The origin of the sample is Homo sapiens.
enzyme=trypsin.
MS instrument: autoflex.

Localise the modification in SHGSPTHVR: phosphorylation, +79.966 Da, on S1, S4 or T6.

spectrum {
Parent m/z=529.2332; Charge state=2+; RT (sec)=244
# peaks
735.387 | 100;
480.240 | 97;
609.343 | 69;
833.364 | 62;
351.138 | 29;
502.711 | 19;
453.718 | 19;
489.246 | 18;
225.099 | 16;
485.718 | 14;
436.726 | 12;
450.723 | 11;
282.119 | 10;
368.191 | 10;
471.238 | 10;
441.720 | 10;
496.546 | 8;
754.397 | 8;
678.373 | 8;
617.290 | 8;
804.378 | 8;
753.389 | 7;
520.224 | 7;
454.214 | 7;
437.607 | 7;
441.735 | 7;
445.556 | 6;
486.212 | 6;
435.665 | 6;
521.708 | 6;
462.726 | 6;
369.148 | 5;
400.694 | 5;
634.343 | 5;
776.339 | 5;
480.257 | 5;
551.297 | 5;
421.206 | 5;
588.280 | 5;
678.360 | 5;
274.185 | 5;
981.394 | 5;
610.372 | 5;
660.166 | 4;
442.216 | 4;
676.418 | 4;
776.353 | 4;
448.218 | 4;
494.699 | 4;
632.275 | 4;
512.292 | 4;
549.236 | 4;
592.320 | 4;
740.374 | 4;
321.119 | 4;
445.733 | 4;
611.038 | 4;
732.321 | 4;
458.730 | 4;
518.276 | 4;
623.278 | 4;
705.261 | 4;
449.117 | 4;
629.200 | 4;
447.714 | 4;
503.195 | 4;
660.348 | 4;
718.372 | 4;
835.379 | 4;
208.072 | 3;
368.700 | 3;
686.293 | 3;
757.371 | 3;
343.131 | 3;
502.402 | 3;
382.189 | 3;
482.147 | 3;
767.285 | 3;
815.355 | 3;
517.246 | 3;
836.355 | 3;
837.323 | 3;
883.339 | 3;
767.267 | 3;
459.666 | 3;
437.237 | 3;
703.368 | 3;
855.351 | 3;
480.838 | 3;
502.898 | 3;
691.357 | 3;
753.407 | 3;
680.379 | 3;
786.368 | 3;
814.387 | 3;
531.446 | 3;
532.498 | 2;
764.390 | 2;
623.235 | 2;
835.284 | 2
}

It sits on S4: SHGS(ph)PTHVR. A fit to b4 at 449.117, y4 at 512.292 and y5 at 609.343 is obtained with S4 and not with T6. S4 accounts for b2 at 225.099, y8++ at 485.718 and y7 at 833.364, which S1 cannot do.

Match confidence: 99%
Ion assignments: {"735.387": "y7-H3PO4", "480.240": "precursor-H3PO4++", "609.343": "y5", "833.364": "y7", "351.138": "b4-H3PO4", "225.099": "b2", "485.718": "y8++", "436.726": "y8-H3PO4++", "282.119": "b3", "678.373": "y6-H3PO4", "520.224": "precursor-H2O++", "776.339": "y6", "274.185": "y2", "512.292": "y4", "549.236": "b6-H3PO4", "592.320": "y5-NH3", "449.117": "b4", "629.200": "b6-H2O", "686.293": "b7-H3PO4", "815.355": "y7-H2O", "883.339": "b8", "855.351": "a8"}